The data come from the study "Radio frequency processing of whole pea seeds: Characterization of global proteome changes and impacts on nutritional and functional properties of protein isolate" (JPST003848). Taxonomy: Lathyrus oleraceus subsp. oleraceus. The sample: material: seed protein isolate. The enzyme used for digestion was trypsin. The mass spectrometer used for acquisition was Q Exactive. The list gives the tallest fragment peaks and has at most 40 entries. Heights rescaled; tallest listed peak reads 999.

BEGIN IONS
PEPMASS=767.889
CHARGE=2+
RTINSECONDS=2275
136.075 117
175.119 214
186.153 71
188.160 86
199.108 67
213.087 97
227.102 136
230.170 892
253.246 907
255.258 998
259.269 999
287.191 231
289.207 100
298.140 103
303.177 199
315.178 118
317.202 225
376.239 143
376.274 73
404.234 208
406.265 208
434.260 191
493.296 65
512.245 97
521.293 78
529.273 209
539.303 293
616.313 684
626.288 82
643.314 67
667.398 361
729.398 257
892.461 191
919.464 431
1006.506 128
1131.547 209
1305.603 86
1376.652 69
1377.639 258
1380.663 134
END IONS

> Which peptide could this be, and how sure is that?
[TMT6plex]-SSPDIYNPEAGR (near certain)

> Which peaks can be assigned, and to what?
imm. Y = 136.075 | y1 = 175.119 | tag ion = 230.170 | a1 = 289.207 | PEA internal = 298.140 | y3 = 303.177 | b1 = 317.202 | a2 = 376.239 | b2 = 404.234 | y5-NH3 = 512.245 | y5 = 529.273 | b4 = 616.313 | y6-NH3 = 626.288 | y6 = 643.314 | b5 = 729.398 | b6 = 892.461 | y8 = 919.464 | b7 = 1006.506 | y10 = 1131.547

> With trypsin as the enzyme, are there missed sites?
None.

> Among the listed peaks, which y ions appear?
y1, y3, y5, y6, y8 and y10.